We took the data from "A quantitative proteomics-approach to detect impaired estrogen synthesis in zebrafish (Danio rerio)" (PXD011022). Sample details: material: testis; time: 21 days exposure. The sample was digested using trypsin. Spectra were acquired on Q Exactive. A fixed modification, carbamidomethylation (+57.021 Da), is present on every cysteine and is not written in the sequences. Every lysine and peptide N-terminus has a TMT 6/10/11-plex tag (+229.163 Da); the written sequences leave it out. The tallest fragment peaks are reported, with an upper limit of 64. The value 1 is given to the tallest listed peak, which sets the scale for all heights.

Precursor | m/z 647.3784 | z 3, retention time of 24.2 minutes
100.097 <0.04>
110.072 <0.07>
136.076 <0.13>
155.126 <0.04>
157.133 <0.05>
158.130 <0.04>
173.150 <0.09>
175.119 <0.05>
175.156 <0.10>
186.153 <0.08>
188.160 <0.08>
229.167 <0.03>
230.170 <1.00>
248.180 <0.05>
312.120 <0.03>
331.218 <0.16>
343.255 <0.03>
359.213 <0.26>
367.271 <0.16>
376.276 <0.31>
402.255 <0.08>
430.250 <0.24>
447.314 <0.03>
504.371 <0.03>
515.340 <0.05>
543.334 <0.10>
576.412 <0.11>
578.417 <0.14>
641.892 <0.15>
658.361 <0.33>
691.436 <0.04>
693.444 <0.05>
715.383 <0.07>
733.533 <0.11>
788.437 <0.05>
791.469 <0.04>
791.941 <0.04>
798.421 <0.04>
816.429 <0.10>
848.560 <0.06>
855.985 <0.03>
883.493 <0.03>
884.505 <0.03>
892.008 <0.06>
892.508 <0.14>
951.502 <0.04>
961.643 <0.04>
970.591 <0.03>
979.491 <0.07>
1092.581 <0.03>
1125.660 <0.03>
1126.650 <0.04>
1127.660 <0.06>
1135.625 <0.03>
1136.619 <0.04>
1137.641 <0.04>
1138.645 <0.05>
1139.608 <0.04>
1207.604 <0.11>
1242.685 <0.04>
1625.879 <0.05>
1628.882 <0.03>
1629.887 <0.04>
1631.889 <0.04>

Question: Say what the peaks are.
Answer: y1 (376.276); y2 (733.533); y2(2+) (367.271); y3 (848.560); y4 (961.643); y7(2+) (641.892); y10(2+) (791.469); b1 (359.213); b2 (430.250); b3 (543.334); b4 (658.361); b5 (715.383); b6 (816.429); b7 (979.491); b8 (1092.581); b9 (1207.604); b6-H2O (798.421); a1 (331.218); a2 (402.255); a3 (515.340); a6 (788.437); a7 (951.502); immonium Y (136.076); tag ion (230.170)

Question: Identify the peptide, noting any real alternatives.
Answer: EAIDGTYIDKK - 99%

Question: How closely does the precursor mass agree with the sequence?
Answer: Error -5.2 ppm vs. calculated m/z 647.3818.